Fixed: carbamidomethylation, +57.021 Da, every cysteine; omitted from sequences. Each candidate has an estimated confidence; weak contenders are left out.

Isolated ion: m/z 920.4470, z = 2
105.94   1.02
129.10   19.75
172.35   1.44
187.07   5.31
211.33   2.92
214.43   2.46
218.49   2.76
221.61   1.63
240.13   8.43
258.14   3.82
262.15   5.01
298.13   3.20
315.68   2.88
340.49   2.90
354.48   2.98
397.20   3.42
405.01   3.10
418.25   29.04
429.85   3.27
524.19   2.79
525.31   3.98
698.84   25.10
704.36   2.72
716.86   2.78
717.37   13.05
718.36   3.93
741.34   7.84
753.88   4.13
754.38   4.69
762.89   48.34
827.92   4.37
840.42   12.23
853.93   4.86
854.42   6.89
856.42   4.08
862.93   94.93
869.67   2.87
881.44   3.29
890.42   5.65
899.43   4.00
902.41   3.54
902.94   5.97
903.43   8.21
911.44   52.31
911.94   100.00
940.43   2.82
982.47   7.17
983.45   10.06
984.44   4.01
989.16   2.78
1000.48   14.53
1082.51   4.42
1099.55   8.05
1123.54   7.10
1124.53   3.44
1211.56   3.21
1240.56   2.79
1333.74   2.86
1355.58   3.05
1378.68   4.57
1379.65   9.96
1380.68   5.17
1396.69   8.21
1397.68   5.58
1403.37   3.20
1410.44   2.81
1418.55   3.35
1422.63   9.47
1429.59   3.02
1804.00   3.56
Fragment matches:
m/z 262.15: y2 +SR
m/z 418.25: y3 +R
m/z 717.37: y6 +PSD
m/z 903.43: y8 +GE
m/z 1000.48: y9 +P
m/z 1099.55: y10 +V
m/z 1396.69: y13 +PAE
m/z 698.84: y13 2+
m/z 762.89: y14 2+ +K
m/z 862.93: y16 2+ +AE
m/z 187.07: b2 +DA
m/z 741.34: b7
m/z 840.42: b8 +V
m/z 1123.54: b11 +PGE
m/z 1422.63: b14 +PSD
m/z 982.47: y9-H2O
m/z 983.45: y9-NH3
m/z 1082.51: y10-NH3
m/z 1211.56: y11-NH3
m/z 1378.68: y13-H2O
m/z 1379.65: y13-NH3
m/z 753.88: y14-H2O 2+
m/z 754.38: y14-NH3 2+
m/z 853.93: y16-H2O 2+
m/z 854.42: y16-NH3 2+
m/z 911.44: precursor-H2O 2+
m/z 911.94: precursor-NH3 2+
m/z 240.13: int(EK-H2O)
m/z 258.14: int(EK)
Putative peptide: DAEKPAEVPGEPSDRSR 99%
Theoretical neutral mass: 1838.8759 Da; Order not fixed by the main ion series: P5-E7, G10-E11, P12-D14, S16-R17

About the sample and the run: Experimental condition: run type: standard. Tandem mass spectra were obtained by HCD. Origin: chemical peptide synthesis.